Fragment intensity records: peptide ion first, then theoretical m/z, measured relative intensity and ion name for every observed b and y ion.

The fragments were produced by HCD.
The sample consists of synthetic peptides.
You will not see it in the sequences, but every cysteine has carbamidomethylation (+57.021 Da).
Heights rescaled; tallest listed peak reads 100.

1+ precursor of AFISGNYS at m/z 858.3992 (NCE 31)
219.1128	100	b2
269.1132	25	y2
332.1969	36	b3
419.2289	17	b4
590.2933	16	b6
640.2937	15	y6
753.3566	22	b7

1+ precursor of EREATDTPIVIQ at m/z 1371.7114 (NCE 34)
286.1510	4	b2
415.1936	5	b3
486.2307	2	b4
569.3657	2	y5
587.2784	3	b5
702.3053	100	b6
803.3530	8	b7
1013.4898	2	b9
1112.5582	4	b10
1225.6423	5	b11
1242.6688	12	y11

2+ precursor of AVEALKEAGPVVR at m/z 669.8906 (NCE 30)
171.1128	37	b2
175.1190	28	y1
274.1874	5	y2
300.1554	33	b3
371.1925	61	b4
428.2560	18	y8 2+
470.3085	5	y4
484.2766	16	b5
484.7980	6	y9 2+
520.3166	26	y10 2+
527.3300	43	y5
584.8379	43	y11 2+
598.3671	52	y6
612.3715	4	b6
634.3721	5	y12 2+
727.4097	100	y7
741.4141	21	b7
812.4512	12	b8
855.5047	95	y8
869.4727	4	b9
968.5887	31	y9
1039.6259	22	y10
1168.6685	20	y11

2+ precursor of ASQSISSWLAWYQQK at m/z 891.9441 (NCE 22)
147.1128	7	y1
275.1714	11	y2
287.1350	5	b3
374.1670	13	b4
403.2299	23	y3
487.2511	15	b5
566.2933	53	y4
574.2831	9	b6
661.3151	4	b7
752.3726	54	y5
812.9095	12	y13 2+
823.4097	60	y6
847.3945	9	b8
856.4255	3	y14 2+
936.4938	40	y7
960.4785	13	b9
1031.5156	16	b10
1122.5731	24	y8
1209.6051	29	y9
1217.5950	14	b11
1296.6372	100	y10
1380.6583	9	b12
1409.7212	12	y11
1496.7533	17	y12
1508.7168	5	b13
1636.7754	4	b14

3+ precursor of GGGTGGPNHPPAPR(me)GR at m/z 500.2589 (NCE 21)
115.0502	2	b2
172.0717	6	b3
273.1194	13	b4
330.1408	5	b5
382.7299	37	y7 2+
451.2594	6	y8 2+
556.8073	48	y10 2+
585.3180	47	y11 2+
613.8287	100	y12 2+
664.3525	8	y13 2+
692.8633	7	y14 2+
735.3169	11	b9

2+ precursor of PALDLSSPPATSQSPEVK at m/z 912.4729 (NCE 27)
147.1128	2	y1
169.0972	10	b2
246.1812	3	y2
282.1812	9	b3
397.2082	34	b4
472.2766	10	y4
510.2922	14	b5
559.3086	6	y5
570.7984	8	y11 2+
597.3243	11	b6
684.3563	16	b7
687.3672	1	y6
774.3992	6	y7
781.4091	2	b8
828.4280	1	y16 2+
875.4469	5	y8
946.4840	1	y9
949.4989	2	b10
1043.5367	11	y10
1050.5466	1	b11
1140.5895	100	y11
1227.6216	30	y12
1314.6536	32	y13
1352.6692	3	b14
1427.7377	10	y14
1542.7646	8	y15
1655.8486	2	y16

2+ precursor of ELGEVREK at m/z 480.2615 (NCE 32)
147.1128	34	y1
243.1339	6	b2
266.1661	2	y4 2+
276.1554	4	y2
300.1554	2	b3
330.6874	2	y5 2+
359.1981	30	y6 2+
407.2087	1	b7 2+
415.7402	19	y7 2+
432.2565	25	y3
531.3250	49	y4
660.3675	12	y5
684.3675	4	b6
717.3890	100	y6
813.4101	8	b7
830.4730	4	y7

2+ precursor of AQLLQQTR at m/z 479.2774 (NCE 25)
175.1190	4	y1
200.1030	100	b2
266.6455	1	y4 2+
276.1666	7	y2
313.1870	37	b3
323.1876	2	y5 2+
379.7296	7	y6 2+
404.2252	14	y3
426.2711	5	b4
443.7589	5	y7 2+
532.2838	44	y4
554.3297	1	b5
645.3679	54	y5
758.4519	88	y6

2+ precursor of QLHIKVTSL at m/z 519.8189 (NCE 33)
110.0706	36	imm(H)
132.1019	45	y1
219.1339	100	y2
242.1499	12	b2
320.1816	22	y3
399.2476	97	y7 2+
419.2500	8	y4
454.2716	22	b8 2+
455.7896	12	y8 2+
492.2929	20	b4
547.3450	69	y5
620.3879	8	b5
660.4291	40	y6
719.4563	13	b6
797.4880	75	y7
820.5040	9	b7
907.5359	6	b8
910.5720	3	y8

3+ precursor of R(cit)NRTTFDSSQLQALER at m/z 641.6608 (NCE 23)
175.1190	11	y1
304.1616	21	y2
308.6743	7	y5 2+
365.2163	12	y6 2+
417.2456	23	y3
428.2365	6	b3
429.2456	8	y7 2+
446.7172	13	b7 2+
472.7616	8	y8 2+
488.2827	55	y4
490.2332	26	b8 2+
529.2841	10	b4
533.7493	7	b9 2+
573.7911	2	y10 2+
597.7785	20	b10 2+
616.3413	100	y5
630.3318	33	b5
647.3253	4	y11 2+
654.3206	32	b11 2+
718.3499	7	b12 2+
729.4254	76	y6
753.8684	17	b13 2+
777.4002	17	b6
810.4105	2	b14 2+
857.4839	27	y7
892.4272	25	b7
944.5160	14	y8
979.4592	17	b8
1031.5480	9	y9
1066.4912	11	b9
1146.5750	7	y10
1194.5498	19	b10
1293.6433	2	y11
1307.6339	5	b11